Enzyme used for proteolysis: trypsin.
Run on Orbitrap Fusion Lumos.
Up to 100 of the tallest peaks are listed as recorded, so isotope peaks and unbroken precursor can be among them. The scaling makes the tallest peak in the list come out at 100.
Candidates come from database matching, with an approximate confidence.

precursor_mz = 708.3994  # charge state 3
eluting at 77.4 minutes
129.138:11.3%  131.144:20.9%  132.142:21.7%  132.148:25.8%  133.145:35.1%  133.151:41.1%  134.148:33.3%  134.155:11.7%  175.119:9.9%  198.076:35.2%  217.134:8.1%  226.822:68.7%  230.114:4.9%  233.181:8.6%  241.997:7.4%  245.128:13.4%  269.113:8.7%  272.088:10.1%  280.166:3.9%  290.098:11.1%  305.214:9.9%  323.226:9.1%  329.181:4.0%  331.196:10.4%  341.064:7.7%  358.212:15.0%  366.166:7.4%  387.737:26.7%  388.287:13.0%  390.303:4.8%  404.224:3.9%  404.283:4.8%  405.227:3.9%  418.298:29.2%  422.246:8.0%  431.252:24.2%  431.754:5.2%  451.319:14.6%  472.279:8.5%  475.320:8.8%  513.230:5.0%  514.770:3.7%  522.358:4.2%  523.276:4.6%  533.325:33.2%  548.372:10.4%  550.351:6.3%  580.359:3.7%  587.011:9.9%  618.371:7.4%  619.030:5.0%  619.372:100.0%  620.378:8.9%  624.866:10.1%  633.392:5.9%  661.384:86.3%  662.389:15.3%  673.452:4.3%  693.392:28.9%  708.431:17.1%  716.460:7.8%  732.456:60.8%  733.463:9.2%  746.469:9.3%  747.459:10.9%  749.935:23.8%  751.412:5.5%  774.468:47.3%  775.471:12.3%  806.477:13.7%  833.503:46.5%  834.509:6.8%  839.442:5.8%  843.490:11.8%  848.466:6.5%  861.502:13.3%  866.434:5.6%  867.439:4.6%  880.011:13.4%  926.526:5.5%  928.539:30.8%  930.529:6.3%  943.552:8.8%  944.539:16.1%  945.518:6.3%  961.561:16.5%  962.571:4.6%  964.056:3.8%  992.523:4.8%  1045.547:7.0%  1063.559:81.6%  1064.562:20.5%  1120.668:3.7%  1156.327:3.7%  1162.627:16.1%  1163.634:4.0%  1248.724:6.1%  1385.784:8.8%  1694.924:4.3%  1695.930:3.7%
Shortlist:
- [TMTpro]-IDQLSSDVQTLN[Ammonia-loss]AK[TMTpro]	75%
Measured neutral mass: 2122.176 Da
Explained peaks:
mz,ion
129.138,reporter ion
131.144,reporter ion
132.142,reporter ion
132.148,reporter ion
133.145,reporter ion
133.151,reporter ion
134.148,reporter ion
134.155,reporter ion
230.114,QT internal
272.088,SSD-H2O internal
290.098,SSD internal
305.214,whole tag
329.181,QLS internal
390.303,a1
418.298,b1
451.319,y1
472.279,y6-H2O^2
522.358,y2
533.325,b2
619.372,y3
620.378,y3 13C
633.392,a3
661.384,b3
662.389,b3 13C
732.456,y4
733.463,y4 13C
746.469,a4
774.468,b4
775.471,b4 13C
833.503,y5
834.509,y5 13C
843.490,b5-H2O
861.502,b5
930.529,b6-H2O
943.552,y6-H2O
944.539,y6-NH3
961.561,y6
962.571,y6 13C
1045.547,b7-H2O
1063.559,b7
1064.562,b7 13C
1162.627,b8
1163.634,b8 13C